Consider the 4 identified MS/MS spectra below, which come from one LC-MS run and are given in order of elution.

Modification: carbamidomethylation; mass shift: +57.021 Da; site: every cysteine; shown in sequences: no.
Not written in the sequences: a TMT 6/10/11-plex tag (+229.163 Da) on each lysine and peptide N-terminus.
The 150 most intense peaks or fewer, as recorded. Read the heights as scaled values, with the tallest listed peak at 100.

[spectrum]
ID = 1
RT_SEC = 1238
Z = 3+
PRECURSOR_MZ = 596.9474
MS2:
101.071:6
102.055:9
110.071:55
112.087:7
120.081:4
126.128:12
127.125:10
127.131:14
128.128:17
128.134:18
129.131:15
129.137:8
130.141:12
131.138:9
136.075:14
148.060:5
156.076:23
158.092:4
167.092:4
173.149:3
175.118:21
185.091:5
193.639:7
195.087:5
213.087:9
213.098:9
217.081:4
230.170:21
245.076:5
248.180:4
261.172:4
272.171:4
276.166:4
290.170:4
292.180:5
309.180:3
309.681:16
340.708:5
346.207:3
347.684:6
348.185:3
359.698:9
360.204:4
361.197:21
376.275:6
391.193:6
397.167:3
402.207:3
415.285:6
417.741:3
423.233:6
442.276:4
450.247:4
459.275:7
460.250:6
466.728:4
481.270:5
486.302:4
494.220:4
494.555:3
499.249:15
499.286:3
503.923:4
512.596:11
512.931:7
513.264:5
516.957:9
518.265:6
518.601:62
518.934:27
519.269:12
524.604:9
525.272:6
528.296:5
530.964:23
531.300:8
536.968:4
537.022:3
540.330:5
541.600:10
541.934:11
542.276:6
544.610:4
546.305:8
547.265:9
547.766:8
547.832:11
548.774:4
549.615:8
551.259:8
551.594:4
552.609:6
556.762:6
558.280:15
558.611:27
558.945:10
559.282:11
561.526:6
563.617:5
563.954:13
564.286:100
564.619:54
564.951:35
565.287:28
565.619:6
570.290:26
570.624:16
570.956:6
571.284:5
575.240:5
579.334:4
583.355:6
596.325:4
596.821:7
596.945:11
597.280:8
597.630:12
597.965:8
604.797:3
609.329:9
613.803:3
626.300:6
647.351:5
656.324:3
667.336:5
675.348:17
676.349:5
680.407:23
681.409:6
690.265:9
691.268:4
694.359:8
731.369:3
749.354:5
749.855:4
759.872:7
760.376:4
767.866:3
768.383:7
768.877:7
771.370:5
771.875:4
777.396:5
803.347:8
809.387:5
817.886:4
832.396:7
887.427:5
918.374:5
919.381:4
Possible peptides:
  RYS[Phospho]TYDDRPLGH - 0.98
Formula: C72[13C]4H115N21[15N]O26P; Precursor mass error: +0.5 ppm; Matched intensity: 39%; Cleavages seen: 7 of 11; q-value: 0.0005
Identified fragments:
Imm-H: 110.07
Imm-R-NH3: 112.09
reporter: 126.13
reporter: 127.13
reporter: 127.13
reporter: 128.13
reporter: 128.13
reporter: 129.13
reporter: 129.14
reporter: 130.14
reporter: 131.14
Imm-Y: 136.08
y(1): 156.08
b(1)++: 193.64
y(2)-H2O: 195.09
y(2): 213.10
cleaved tag: 230.17
y(5)++: 290.17
b(3)-H3PO4++: 309.68
y(6)++: 347.68
y(6)++ M+1: 348.19
y(4): 423.23
b(6)-H3PO4++: 499.25
b(7)-H3PO4++: 556.76
prec-H3PO4+++: 564.29
prec-H3PO4+++ M+1: 564.62
prec-H3PO4+++ M+2: 564.95
prec-H3PO4+++ M+3: 565.29
y(5): 579.33
prec+++: 596.95
prec+++ M+1: 597.28
y(6): 694.36
y(7): 809.39

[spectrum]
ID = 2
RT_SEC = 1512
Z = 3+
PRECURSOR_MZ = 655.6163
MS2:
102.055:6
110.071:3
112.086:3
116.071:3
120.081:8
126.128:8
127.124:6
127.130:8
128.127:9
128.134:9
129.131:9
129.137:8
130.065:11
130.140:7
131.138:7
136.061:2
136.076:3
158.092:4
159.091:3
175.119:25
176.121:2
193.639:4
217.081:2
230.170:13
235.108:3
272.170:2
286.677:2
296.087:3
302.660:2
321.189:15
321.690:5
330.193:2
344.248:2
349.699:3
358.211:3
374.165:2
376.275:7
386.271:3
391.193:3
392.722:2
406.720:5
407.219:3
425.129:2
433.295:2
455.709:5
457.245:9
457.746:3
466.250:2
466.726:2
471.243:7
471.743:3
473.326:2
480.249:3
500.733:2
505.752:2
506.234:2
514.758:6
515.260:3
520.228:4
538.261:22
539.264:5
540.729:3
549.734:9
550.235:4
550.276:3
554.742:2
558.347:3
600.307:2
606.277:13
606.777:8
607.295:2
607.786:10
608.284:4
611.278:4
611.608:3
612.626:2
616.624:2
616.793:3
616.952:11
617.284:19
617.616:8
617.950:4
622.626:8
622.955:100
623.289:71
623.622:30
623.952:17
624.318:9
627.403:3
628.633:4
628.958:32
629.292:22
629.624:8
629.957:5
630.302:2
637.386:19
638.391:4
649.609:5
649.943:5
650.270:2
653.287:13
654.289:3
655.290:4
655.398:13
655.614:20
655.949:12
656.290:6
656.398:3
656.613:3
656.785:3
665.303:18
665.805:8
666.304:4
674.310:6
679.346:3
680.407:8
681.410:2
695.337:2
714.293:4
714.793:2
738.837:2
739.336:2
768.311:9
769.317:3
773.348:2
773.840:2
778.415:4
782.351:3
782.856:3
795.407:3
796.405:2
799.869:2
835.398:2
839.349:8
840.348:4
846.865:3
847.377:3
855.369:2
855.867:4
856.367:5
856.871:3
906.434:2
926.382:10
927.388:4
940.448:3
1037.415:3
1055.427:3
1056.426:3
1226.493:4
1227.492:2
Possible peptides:
  RWS[Phospho]GNESADDFSER - 0.99
Formula: C76[13C]4H119N23[15N]O32P; Precursor mass error: +0.3 ppm; Matched intensity: 63%; Cleavages seen: 11 of 13; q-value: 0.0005
Identified fragments:
Imm-E: 102.06
Imm-R-NH3: 112.09
Imm-F: 120.08
reporter: 126.13
reporter: 127.12
reporter: 127.13
reporter: 128.13
reporter: 128.13
reporter: 129.13
reporter: 129.14
reporter: 130.14
reporter: 131.14
y(1)-NH3: 158.09
Imm-W: 159.09
y(1): 175.12
y(1) M+1: 176.12
b(1)++: 193.64
internal ES: 217.08
cleaved tag: 230.17
internal FS: 235.11
b(2)++: 286.68
b(3)-H3PO4++: 321.19
b(3)-H3PO4++ M+1: 321.69
b(4)-H3PO4++: 349.70
y(3)-NH3: 374.17
b(1): 386.27
y(3): 391.19
b(5)-H3PO4++: 406.72
b(5)-H3PO4++ M+1: 407.22
b(5)++: 455.71
b(6)-H3PO4++: 471.24
b(6)-H3PO4++ M+1: 471.74
b(7)-H3PO4++: 514.76
b(7)-H3PO4++ M+1: 515.26
b(6)++: 520.23
y(4): 538.26
y(4) M+1: 539.26
b(8)-H3PO4++: 550.28
b(7)-H2O++: 554.74
b(9)-H3PO4++: 607.79
b(9)-H3PO4++ M+1: 608.28
prec-H3PO4+++: 622.96
prec-H3PO4+++ M+1: 623.29
prec-H3PO4+++ M+2: 623.62
prec-H3PO4+++ M+3: 623.95
prec-H2O+++: 649.61
prec-H2O+++ M+1: 649.94
y(5): 653.29
y(5) M+1: 654.29
prec+++: 655.61
prec+++ M+1: 655.95
prec+++ M+2: 656.29
b(10)-H3PO4++: 665.30
b(10)-H3PO4++ M+1: 665.81
b(10)-H3PO4++ M+2: 666.30
b(10)++: 714.29
b(10)++ M+1: 714.79
b(11)-H3PO4++: 738.84
b(11)-H3PO4++ M+1: 739.34
y(6): 768.31
y(6) M+1: 769.32
b(12)-H3PO4++: 782.35
b(12)-H3PO4++ M+1: 782.86
y(7): 839.35
y(7) M+1: 840.35
b(13)-H3PO4++: 846.87
y(8): 926.38
y(8) M+1: 927.39
y(9)-H2O: 1037.42
y(9): 1055.43
y(9) M+1: 1056.43
y(11): 1226.49
y(11) M+1: 1227.49

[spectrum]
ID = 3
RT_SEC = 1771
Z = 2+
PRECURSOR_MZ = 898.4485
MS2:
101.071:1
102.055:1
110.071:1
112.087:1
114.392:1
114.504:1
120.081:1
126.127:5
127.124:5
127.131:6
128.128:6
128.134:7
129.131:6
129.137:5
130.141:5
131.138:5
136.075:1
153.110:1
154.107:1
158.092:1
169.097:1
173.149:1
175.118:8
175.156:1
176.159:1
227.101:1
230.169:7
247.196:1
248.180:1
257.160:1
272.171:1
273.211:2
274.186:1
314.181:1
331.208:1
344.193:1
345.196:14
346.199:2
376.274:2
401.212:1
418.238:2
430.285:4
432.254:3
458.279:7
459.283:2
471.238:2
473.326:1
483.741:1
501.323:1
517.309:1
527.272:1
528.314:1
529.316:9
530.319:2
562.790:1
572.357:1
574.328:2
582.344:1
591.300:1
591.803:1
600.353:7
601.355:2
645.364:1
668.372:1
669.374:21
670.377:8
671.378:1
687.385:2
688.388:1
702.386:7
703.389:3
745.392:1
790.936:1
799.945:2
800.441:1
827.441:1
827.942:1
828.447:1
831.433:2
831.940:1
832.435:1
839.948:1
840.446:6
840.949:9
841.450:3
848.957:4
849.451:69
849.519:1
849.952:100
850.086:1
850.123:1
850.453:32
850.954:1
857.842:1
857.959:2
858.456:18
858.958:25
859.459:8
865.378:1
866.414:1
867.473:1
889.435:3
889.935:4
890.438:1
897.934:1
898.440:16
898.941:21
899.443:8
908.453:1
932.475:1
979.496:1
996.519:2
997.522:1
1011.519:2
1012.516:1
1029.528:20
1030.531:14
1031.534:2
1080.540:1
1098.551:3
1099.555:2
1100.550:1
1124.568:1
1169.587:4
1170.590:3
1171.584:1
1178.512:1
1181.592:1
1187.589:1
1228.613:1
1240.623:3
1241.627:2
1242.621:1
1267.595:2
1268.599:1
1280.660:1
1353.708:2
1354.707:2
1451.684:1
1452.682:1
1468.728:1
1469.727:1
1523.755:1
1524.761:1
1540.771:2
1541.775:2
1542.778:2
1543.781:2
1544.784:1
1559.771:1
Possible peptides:
  DLAAS[Phospho]PTEGAGVSGVR - 0.90
Formula: C69[13C]4H124N20[15N]O29P; Precursor mass error: +6.0 ppm; Matched intensity: 78%; Cleavages seen: 15 of 15; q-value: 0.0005
Identified fragments:
Imm-E: 102.06
Imm-R-NH3: 112.09
reporter: 126.13
reporter: 127.12
reporter: 127.13
reporter: 128.13
reporter: 128.13
reporter: 129.13
reporter: 129.14
reporter: 130.14
reporter: 131.14
y(1)-NH3: 158.09
y(1): 175.12
cleaved tag: 230.17
y(2)-NH3: 257.16
y(2): 274.19
y(3)-NH3: 314.18
y(3): 331.21
b(1): 345.20
b(1) M+1: 346.20
y(4)-NH3: 401.21
y(4): 418.24
a(2): 430.29
b(2): 458.28
b(2) M+1: 459.28
a(3): 501.32
y(5): 517.31
b(3): 529.32
b(3) M+1: 530.32
a(4): 572.36
y(6): 574.33
b(4)-H2O: 582.34
b(4): 600.35
b(4) M+1: 601.36
y(7): 645.36
b(5)-H3PO4: 669.37
b(5)-H3PO4 M+1: 670.38
b(5)-H3PO4 M+2: 671.38
y(8): 702.39
y(8) M+1: 703.39
y(9): 831.43
y(9) M+1: 832.44
prec-H3PO4++: 849.45
prec-H3PO4++ M+1: 849.95
prec-H3PO4++ M+2: 850.45
prec-H3PO4++ M+3: 850.95
b(7)-H3PO4: 867.47
prec-H2O++: 889.44
prec-H2O++ M+1: 889.94
prec-H2O++ M+2: 890.44
prec++: 898.44
prec++ M+1: 898.94
prec++ M+2: 899.44
y(10): 932.48
b(8)-H3PO4: 996.52
b(8)-H3PO4 M+1: 997.52
y(11)-H2O: 1011.52
y(11)-H2O M+1: 1012.52
y(11): 1029.53
y(11) M+1: 1030.53
y(11) M+2: 1031.53
y(12)-H3PO4: 1098.55
y(12)-H3PO4 M+1: 1099.56
y(12)-H3PO4 M+2: 1100.55
b(10)-H3PO4: 1124.57
y(13)-H3PO4: 1169.59
y(13)-H3PO4 M+1: 1170.59
y(13)-H3PO4 M+2: 1171.58
y(12)-H2O: 1178.51
b(11)-H3PO4: 1181.59
y(14)-H3PO4: 1240.62
y(14)-H3PO4 M+1: 1241.63
y(14)-H3PO4 M+2: 1242.62
b(12)-H3PO4: 1280.66
y(15)-H3PO4: 1353.71
y(15)-H3PO4 M+1: 1354.71
y(15): 1451.68
y(15) M+1: 1452.68

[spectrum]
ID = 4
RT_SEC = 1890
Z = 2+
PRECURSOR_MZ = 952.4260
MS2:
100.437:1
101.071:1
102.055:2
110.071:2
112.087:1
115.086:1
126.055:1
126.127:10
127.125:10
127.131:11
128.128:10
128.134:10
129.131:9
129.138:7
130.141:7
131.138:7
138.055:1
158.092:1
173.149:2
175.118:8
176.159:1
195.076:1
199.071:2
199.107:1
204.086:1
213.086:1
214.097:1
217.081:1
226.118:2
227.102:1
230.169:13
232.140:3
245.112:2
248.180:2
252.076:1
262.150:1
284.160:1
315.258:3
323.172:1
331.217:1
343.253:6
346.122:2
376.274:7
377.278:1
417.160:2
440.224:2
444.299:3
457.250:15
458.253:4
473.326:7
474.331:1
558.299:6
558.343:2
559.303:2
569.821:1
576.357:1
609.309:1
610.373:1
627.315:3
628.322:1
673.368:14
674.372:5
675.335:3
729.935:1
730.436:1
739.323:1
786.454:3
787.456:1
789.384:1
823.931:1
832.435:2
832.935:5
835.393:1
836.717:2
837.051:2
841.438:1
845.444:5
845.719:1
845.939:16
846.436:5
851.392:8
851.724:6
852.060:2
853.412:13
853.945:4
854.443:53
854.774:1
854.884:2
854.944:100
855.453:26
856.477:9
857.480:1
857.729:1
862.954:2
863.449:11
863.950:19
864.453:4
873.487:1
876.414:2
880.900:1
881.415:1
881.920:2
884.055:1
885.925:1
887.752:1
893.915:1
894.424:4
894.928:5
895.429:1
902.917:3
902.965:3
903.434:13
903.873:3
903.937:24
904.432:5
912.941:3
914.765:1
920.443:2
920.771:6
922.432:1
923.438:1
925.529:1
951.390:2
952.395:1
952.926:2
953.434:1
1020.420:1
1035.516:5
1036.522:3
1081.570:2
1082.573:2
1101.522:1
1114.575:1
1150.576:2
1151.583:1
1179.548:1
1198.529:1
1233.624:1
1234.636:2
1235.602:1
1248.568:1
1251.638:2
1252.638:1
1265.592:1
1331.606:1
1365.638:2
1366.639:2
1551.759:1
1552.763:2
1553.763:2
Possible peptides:
  LTNDIS[Phospho]PES[Phospho]TPGAGR - 0.98
Formula: C70[13C]4H125N20[15N]O33P2; Precursor mass error: +2.4 ppm; Matched intensity: 35%; Cleavages seen: 10 of 14; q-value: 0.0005
Identified fragments:
Imm-E: 102.06
Imm-R-NH3: 112.09
reporter: 126.13
reporter: 127.13
reporter: 127.13
reporter: 128.13
reporter: 128.13
reporter: 129.13
reporter: 129.14
reporter: 130.14
reporter: 131.14
y(1)-NH3: 158.09
y(1): 175.12
cleaved tag: 230.17
y(2): 232.14
a(1): 315.26
b(1): 343.25
y(5)-NH3: 440.22
b(2): 444.30
y(5): 457.25
y(5) M+1: 458.25
y(6): 558.30
b(3): 558.34
y(6) M+1: 559.30
y(7)-H3PO4: 627.32
y(7)-H3PO4 M+1: 628.32
b(4): 673.37
b(4) M+1: 674.37
b(5): 786.45
b(5) M+1: 787.46
y(9)-H3PO4: 853.41
prec-H3PO4++: 903.43
prec-H3PO4++ M+1: 903.94
prec-H3PO4++ M+2: 904.43
y(10)-H3PO4: 1020.42
b(8)-H3PO4: 1081.57
b(8)-H3PO4 M+1: 1082.57
b(8): 1179.55
b(9)-H3PO4: 1248.57

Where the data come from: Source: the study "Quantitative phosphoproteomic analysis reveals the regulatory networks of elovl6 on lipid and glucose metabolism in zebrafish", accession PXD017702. Organism(s): Danio rerio. Sample details: material: liver; extract: IMAC phosphopeptide enrichment; tmt mix: wild type and elovl6 knockout livers. The sample was digested using trypsin. Fragmentation was carried out by HCD, with Q Exactive Plus as the instrument.